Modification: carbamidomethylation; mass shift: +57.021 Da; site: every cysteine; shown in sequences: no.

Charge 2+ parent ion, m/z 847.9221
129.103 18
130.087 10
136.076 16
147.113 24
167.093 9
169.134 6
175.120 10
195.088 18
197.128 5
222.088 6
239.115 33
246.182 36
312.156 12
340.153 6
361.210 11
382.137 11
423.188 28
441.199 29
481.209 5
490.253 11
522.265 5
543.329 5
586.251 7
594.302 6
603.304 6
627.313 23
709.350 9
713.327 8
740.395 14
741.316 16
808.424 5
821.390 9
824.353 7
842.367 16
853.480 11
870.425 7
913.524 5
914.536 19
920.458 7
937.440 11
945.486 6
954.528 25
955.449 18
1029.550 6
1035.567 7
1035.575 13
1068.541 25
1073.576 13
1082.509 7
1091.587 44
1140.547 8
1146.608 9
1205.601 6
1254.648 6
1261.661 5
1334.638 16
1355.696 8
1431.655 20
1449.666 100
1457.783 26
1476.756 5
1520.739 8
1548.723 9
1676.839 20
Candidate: [Gln->pyro-Glu]-QDITYHTLLHEDVK - secure
Modifications: cyclisation to pyroglutamate on the N-terminus; Elemental formula: C76H115N19O25; Mass error: -0.9 ppm; Share of listed intensity explained: 74%; Protein match: Citrate synthase (gltA2, A0ABY3Z882); Protein positions: 110-123; Organism: Streptomyces rimosus; Neutral mass: 1693.830 Da
Ions assigned: 129.103 y1-18, 130.087 y1-17, 136.076 immonium Y, 147.113 y1, 239.115 int(HT), 246.182 y2, 312.156 a3, 340.153 b3, 361.210 y3, 382.137 int(HED), 423.188 b4-18, 441.199 b4, 481.209 int(HEDV), 490.253 y4, 586.251 b5-18, 594.302 b10-18^2, 603.304 b10^2, 627.313 y5, 713.327 a6, 740.395 y6, 741.316 b6, 824.353 b7-18, 842.367 b7, 853.480 y7, 937.440 b8-18, 954.528 y8, 955.449 b8, 1068.541 b9, 1073.576 y9-18, 1091.587 y9, 1205.601 b10, 1254.648 y10, 1334.638 b11, 1355.696 y11, 1431.655 b12-18, 1449.666 b12, 1520.739 a13, 1548.723 b13

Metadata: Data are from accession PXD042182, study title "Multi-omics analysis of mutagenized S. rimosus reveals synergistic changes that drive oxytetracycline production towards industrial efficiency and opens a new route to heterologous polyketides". Origin (species): Streptomyces rimosus subsp. rimosus. The sample: material: cells. Protein cleavage by trypsin. Instrument for these spectra: Q Exactive HF. The software merged each recognised isotope cluster into one peak at charge 1.